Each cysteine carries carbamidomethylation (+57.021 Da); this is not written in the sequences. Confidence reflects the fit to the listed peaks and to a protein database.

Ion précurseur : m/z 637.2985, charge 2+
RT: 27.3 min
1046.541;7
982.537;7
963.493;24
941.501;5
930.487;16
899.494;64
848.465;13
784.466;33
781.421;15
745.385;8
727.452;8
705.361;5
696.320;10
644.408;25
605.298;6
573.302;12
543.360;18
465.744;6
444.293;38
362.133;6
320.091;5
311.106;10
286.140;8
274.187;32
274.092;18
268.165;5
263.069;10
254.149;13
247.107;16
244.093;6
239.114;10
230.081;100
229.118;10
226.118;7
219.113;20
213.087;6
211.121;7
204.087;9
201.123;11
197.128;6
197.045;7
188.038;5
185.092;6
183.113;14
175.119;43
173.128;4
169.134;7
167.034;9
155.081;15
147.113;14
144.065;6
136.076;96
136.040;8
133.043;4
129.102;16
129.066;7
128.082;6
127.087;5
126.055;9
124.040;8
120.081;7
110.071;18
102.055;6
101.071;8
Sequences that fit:
  YM(+15.99)DGM(+15.99)TVGIVR | very strong, 99%
Chemical formula: C53H88N14O18S2
Precursor mass error: -1.4 ppm
Matched intensity: 45%
Bond coverage: 7 of 10
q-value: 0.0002
Protein's organism: Canis lupus
Annotation:
imm Y: 136.076
y1: 175.119
b2-CH4SO: 247.107
y2: 274.187
b2: 311.106
int(M(+15.99)DG): 320.091
b3-CH4SO: 362.133
y4: 444.293
y5: 543.360
prec-CH4SO++: 605.298
y6: 644.408
y8-CH4SO: 784.466
y8: 848.465
y9-CH4SO: 899.494
y9: 963.493

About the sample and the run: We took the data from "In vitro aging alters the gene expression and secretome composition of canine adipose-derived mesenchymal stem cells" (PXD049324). Biological source: Canis lupus familiaris. Recorded for this sample: strain: adipose-derived mesenchymal stem cells; material: secretome (conditioned culture medium); health: healthy donor; medium: serum-free DMEM low glucose, 48 h; extract: TCA/deoxycholate protein precipitation, trypsin digest. Digestion was done with trypsin. Instrument: Q Exactive Plus.